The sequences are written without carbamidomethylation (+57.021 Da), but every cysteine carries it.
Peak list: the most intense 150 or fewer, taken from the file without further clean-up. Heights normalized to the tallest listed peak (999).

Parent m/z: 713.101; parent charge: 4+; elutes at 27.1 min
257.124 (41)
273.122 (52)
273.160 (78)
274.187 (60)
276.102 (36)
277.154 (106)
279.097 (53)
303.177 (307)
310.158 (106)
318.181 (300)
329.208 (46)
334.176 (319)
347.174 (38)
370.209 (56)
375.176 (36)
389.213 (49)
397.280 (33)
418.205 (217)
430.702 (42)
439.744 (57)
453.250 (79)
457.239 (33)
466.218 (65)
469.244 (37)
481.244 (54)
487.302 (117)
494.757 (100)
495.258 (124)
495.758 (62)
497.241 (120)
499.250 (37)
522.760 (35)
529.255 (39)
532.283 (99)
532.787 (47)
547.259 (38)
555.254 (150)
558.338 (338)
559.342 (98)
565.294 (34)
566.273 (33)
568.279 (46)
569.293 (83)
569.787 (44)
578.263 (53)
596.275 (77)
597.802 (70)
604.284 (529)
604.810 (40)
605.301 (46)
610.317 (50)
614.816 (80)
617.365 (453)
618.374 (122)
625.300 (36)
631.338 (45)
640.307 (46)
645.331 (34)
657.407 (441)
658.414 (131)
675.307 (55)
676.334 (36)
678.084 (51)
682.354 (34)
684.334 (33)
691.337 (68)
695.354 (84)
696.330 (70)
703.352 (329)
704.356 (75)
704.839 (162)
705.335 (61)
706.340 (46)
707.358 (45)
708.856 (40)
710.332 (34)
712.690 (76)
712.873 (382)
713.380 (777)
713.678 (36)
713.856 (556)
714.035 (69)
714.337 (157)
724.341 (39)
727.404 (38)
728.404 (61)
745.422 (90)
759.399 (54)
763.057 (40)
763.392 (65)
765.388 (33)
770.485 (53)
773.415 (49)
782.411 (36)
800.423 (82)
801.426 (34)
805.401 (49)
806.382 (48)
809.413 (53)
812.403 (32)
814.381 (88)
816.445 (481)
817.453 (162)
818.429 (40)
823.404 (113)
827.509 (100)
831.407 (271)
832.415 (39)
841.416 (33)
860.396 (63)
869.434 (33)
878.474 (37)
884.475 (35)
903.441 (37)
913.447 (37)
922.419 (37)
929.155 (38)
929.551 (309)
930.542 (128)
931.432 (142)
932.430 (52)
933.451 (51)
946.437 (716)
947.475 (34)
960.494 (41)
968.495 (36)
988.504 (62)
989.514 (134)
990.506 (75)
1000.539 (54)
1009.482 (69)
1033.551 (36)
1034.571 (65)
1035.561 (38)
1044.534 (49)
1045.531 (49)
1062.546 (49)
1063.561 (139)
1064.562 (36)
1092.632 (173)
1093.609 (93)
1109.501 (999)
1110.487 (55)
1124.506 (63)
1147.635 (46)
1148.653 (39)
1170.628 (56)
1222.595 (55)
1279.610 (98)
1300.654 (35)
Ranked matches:
* MSGVTAQGQALSGQSFEDNNGLVANVVR: 90%
Modifications: none
Theoretical neutral mass: 2848.3774 Da
Explained intensity: 15%
Bond coverage: 15 of 27
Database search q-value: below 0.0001
Order not shown by the fragments: M1-G3, T5-A6, G8-Q9, S12-G13, Q14-E17, D18-N20, N25-V26, V27-R28
Matched peaks: 657.407 [y6], 558.338 [y5], 831.407 [y15^2], 931.432 [b10], 658.414 [y6 isotope], 487.302 [y4], 827.509 [y8], 559.342 [y5 isotope], 860.396 [b9], 274.187 [y2], 1170.628 [y11], 675.307 [b7], 770.485 [y7], 932.430 [b10 isotope], 1045.531 [b11 isotope], 1044.534 [b11], 329.208 [y6^2], 708.856 [p-17^4], 529.255 [b6-18], 347.174 [a4], 547.259 [b6], 903.441 [y17^2], 276.102 [b3], 375.176 [b4]
Likely interfering peptide: GYLYIAQPPLYK (2+), giving 334.176 [b3], 497.241 [b4], 617.365 [y5], 745.422 [y6], 929.551 [y8]

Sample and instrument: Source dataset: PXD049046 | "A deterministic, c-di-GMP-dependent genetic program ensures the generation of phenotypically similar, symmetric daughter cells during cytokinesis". Species sampled: Myxococcus xanthus. Experimental condition: material: cells; treatment: biotin 100 µM and cephalexin 35 µg/ml; time: 4 h; medium: 1% CTT liquid medium; extract: streptavidin enrichment of biotinylated proteins, on-bead tryptic digest. Proteolytic enzyme: trypsin. Instrument: Orbitrap Exploris 480; fragmentation: HCD.